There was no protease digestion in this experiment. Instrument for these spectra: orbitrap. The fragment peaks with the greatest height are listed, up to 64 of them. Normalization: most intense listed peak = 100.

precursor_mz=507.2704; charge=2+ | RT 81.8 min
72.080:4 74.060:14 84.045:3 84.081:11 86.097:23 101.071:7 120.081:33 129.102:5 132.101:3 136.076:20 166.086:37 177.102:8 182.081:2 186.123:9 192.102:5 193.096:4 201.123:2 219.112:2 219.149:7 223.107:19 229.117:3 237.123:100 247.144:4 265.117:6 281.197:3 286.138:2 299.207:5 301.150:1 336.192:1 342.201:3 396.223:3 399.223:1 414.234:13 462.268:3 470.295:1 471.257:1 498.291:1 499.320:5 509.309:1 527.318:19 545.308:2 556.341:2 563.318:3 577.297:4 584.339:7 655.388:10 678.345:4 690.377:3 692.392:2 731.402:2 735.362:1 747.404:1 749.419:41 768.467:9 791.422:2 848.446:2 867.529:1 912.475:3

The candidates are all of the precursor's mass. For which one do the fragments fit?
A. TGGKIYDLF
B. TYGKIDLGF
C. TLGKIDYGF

Candidate B. How many b and y ions does each candidate match? 4 for A, 12 for B and 6 for C.

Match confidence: secure, 99%
Explained peaks:
74.060	a1
84.081	K-17 immonium
86.097	L/I immonium
120.081	F immonium
136.076	Y immonium
166.086	y1
186.123	int GK
201.123	int ID-28
223.107	y2
229.117	int ID
237.123	a2
265.117	b2
286.138	int DLG
299.207	int GKI
336.192	y3
342.201	int IDL
396.223	b7(2+)
399.223	int IDLG
414.234	int GKID
462.268	int YGKI
470.295	int KIDL
545.308	b5-18
563.318	b5
678.345	b6
692.392	y6
731.402	y7-18
749.419	y7
791.422	b7
848.446	b8
912.475	y8